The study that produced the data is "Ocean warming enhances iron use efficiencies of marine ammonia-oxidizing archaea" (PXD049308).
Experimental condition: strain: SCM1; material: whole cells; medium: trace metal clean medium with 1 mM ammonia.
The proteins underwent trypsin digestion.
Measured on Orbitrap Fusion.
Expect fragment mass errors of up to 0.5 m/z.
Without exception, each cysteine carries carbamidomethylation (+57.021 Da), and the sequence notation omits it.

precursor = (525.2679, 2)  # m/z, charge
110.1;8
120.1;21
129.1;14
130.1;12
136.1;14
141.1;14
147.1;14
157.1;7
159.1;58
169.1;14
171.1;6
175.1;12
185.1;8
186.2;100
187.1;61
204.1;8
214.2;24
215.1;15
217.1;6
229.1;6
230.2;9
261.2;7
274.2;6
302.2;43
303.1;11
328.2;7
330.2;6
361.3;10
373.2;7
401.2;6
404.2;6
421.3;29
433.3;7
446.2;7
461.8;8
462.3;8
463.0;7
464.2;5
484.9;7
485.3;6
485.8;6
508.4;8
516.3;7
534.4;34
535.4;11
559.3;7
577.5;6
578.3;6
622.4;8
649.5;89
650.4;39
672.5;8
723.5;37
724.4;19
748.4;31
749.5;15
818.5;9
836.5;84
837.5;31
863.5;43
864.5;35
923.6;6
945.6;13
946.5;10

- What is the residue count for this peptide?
  It has 9 residues.

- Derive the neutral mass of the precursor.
  By the relation M = (m/z − 1.00728) × 2, M is 1048.521 Da.

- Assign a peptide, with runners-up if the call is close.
  DADVDIFVR
Certainty: 99%
Alternatives: none

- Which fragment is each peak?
  y(1): 175.1
y(3): 421.3
y(4): 534.4
y(5): 649.5
y(6): 748.4
y(7): 863.5
b(3): 302.2
b(4): 401.2
y(1)-H2O: 157.1
y(3)-NH3: 404.2
b(2)-H2O: 169.1
a(2): 159.1
a(4): 373.2
imm F: 120.1
y(4) M+1: 535.4
y(5) M+1: 650.4
y(6) M+1: 749.5

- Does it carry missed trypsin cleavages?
  The peptide contains none.

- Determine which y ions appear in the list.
  y1, y3, y4, y5, y6 and y7.

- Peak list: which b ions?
  b3 and b4.

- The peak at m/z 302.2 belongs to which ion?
  That peak, m/z 302.2, is b(3): the first 3 residues (DAD), charge 1+.